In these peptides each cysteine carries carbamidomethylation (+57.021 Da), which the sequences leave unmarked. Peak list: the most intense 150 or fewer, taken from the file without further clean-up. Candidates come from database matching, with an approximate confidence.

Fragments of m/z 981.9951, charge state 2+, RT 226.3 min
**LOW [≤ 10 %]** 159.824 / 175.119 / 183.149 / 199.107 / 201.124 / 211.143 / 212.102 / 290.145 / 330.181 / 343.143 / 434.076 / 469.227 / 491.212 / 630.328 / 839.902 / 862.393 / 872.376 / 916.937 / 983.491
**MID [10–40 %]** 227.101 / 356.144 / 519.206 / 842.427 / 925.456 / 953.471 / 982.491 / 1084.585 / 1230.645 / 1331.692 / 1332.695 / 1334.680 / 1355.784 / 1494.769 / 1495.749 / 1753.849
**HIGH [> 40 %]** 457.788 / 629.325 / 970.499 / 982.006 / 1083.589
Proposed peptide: IPEEYTFIQNVPLEDR (prob. 0.99)
Mods: none
Calculated monoisotopic mass: 1961.9735 Da
Precursor mass error: +1.1 ppm
Bonds covered: 11 of 15
Protein match: Heterogeneous nuclear ribonucleoprotein U (HNRNPU, Q00839)
Protein positions: 469-484
Organism: Homo sapiens
Assignments: y1 = 175.119, a2 = 183.149, internal PE-28 = 199.107, b2 = 211.143, internal PE = 227.101, y2 = 290.145, internal PEE = 356.144, b4 = 469.227, internal PEEY = 519.206, y5 = 629.325, y5 M+1 = 630.328, y7 = 842.427, b7-18 = 862.393, y15-17^2 = 916.937, y15^2 = 925.456, y8-17 = 953.471, y8 = 970.499, y9 = 1083.589, y9 M+1 = 1084.585, y10 = 1230.645, y11 = 1331.692, y11 M+1 = 1332.695, b11 = 1334.680, y12 = 1494.769

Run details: Species of origin: Homo sapiens. SILAC arginine labelling, urea lysis, 1:1 mixing, Lys-C and trypsin digestion, HILIC peptide fractionation, nano reversed-phase C18 50 cm column LC-MS/MS on a Q Exactive, Top10 data-dependent acquisition. Recorded for this sample: strain: U2OS; material: whole cell lysate; method: SILAC (light vs heavy arginine), Q Exactive Top10 DDA. Spectra were acquired by HCD fragmentation.